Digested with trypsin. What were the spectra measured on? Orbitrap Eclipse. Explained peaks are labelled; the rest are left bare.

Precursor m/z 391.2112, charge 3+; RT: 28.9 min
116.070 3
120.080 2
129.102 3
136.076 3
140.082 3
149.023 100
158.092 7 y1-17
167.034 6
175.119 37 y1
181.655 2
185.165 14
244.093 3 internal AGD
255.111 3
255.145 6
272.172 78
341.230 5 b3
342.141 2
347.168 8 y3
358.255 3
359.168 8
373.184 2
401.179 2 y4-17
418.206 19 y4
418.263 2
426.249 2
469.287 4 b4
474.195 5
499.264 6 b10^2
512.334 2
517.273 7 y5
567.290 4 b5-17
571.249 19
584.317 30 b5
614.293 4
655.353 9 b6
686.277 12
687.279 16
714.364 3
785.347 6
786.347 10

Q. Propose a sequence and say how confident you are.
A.
1. RLAQDAVAGDR: near certain, 99%